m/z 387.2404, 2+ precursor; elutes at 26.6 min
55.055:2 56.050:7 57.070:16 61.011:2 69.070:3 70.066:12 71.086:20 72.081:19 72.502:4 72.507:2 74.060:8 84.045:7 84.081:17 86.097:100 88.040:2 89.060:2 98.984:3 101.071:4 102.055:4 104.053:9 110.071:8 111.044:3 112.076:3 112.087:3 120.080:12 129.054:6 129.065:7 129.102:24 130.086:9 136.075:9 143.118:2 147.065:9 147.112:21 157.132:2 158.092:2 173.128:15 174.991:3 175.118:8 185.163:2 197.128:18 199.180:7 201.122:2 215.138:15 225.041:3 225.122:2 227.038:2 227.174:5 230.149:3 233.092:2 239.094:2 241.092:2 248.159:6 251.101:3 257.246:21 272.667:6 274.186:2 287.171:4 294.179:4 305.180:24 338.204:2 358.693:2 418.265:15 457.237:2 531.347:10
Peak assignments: 147.112: y1 | 248.159: y2 | 305.180: y3 | 418.265: y4 | 531.347: y5 | 129.102: y1-18 | 130.086: y1-17 | 230.149: y2-18 | 287.171: y3-18 | 201.122: y4-17^2 | 225.122: b2-18 | 338.204: b3-18 | 102.055: a1 | 215.138: a2 | 74.060: immonium T | 84.045: immonium E-18 | 84.081: immonium K-17 | 86.097: immonium L/I
Best candidate: EILLGTK
Assignment confidence: secure
Competing matches: none in contention
Modifications: none | Molecular formula: C35H64N8O11 | Calculated mass: 772.4695 Da | Precursor error: -4.1 ppm | Matched intensity: 50% | Cleavages seen: 5 of 6 | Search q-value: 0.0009 | Taxon: Nitrospira moscoviensis | Precursor neutral mass: 772.466 Da | Residues whose order the peaks leave open: E1-I2

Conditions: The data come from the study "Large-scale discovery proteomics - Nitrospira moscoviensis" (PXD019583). Species sampled: Nitrospira moscoviensis. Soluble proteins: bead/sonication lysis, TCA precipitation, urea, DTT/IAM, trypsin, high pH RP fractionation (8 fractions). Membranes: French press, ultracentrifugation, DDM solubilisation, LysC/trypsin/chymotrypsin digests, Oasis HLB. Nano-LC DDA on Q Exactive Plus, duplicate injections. The sample: run type: fraction series; strain: M-1; genome: NZ_CP011801.1; material: cells; medium: NOB mineral salts medium with nitrite; setting: membrane bioreactor, steady state; extract: soluble protein fraction, high pH reversed-phase fractionated; fraction: high pH fraction 3. Enzyme: trypsin.